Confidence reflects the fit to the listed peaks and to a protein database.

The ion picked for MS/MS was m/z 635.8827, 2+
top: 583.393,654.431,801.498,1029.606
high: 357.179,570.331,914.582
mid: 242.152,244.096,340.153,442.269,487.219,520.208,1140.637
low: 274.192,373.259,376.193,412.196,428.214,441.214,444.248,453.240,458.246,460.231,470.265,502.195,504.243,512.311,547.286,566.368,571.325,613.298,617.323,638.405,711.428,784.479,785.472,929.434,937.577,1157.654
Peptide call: LQDLFAPLVVR [firm]
Modifications: none | Theoretical neutral mass: 1269.7445 Da | Bond coverage: 8 of 10 | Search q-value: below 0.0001 | Organism: Homo sapiens | Termini: one end was not made by the enzyme | Residues the ladder does not order: P7-L8, V10-R11
Peak identities: {"274.192": "y2", "373.259": "y3", "583.393": "y5", "654.431": "y6", "801.498": "y7", "914.582": "y8", "1029.606": "y9", "1157.654": "y10", "242.152": "b2", "357.179": "b3", "470.265": "b4", "617.323": "b5", "566.368": "y5-NH3", "784.479": "y7-NH3", "1140.637": "y10-NH3", "570.331": "y10-H2O++", "340.153": "b3-NH3", "453.240": "b4-NH3", "442.269": "a4", "244.096": "int. QD", "504.243": "int. QDLF"}

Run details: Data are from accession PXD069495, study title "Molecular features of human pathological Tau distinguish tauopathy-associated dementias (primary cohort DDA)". Sampled organism(s): Homo sapiens. Experimental condition: material: cerebral cortex; clinical group: chronic traumatic encephalopathy; extract: sarkosyl-insoluble fraction. Proteolytic enzyme: trypsin. The mass spectrometer was timsTOF Pro.